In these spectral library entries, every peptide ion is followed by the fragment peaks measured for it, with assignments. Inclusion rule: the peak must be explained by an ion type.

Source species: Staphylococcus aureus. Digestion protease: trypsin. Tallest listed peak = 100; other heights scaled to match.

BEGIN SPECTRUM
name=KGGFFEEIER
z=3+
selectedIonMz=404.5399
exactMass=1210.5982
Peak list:
84.045 → 30 Imm-E-H2O; 84.081 → 53 Imm-K-NH3; 86.097 → 59 Imm-L/I; 102.056 → 30 Imm-E; 120.081 → 100 Imm-F; 175.119 → 22 y1; 304.162 → 17 y2; 390.213 → 15 b4; 528.277 → 8 y4-H2O; 537.279 → 9 b5
546.286 → 12 y4; 666.321 → 7 b6
END SPECTRUM
Probability: 99%

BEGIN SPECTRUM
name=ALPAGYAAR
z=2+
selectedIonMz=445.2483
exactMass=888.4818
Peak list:
70.066 → 82 Imm-P; 86.097 → 23 Imm-L/I; 136.076 → 1 Imm-Y; 141.102 → 35 PA-CO internal; 157.134 → 43 a2; 158.092 → 1 y1-NH3; 169.097 → 26 PA internal; 175.119 → 6 y1; 185.129 → 13 b2; 226.119 → 6 PAG internal
229.130 → 2 y2-NH3; 246.157 → 2 y2; 317.193 → 6 y3; 353.188 → 100 y7(2+); 389.184 → 2 PAGY internal; 460.216 → 1 PAGYA internal; 480.257 → 4 y4; 520.256 → 1 y5-NH3; 537.279 → 49 y5; 608.316 → 40 y6
688.339 → 1 y7-NH3; 705.369 → 28 y7
END SPECTRUM
Probability: 99%